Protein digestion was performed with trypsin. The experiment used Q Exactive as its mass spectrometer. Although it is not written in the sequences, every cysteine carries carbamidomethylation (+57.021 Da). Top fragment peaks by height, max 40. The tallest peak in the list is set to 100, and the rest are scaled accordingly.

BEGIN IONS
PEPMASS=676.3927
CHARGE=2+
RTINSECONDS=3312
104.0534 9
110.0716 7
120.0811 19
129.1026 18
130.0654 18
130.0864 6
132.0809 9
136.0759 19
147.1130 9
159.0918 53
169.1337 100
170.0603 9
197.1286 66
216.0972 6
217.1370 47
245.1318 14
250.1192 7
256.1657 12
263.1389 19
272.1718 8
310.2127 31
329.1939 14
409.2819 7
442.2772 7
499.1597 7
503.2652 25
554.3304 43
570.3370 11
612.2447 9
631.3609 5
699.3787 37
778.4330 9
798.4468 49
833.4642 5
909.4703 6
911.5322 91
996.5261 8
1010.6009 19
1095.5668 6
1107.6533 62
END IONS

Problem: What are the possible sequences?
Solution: IMPVLVEQLGPR
Probability correct: 0.99

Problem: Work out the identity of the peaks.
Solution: M immonium = 104.05 | internal PV-CO = 169.13 | internal PV = 197.13 | a2 = 217.14 | b2 = 245.13 | y2 = 272.17 | internal PVL = 310.21 | y3 = 329.19 | internal PVLV = 409.28 | y4 = 442.28 | y5 = 570.34 | y6 = 699.38 | y7 = 798.45 | y8 = 911.53 | y9 = 1010.60 | y10 = 1107.65

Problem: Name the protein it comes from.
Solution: Fatty acid oxidation complex subunit alpha (fadJ, Q7N288), residues 562 to 573.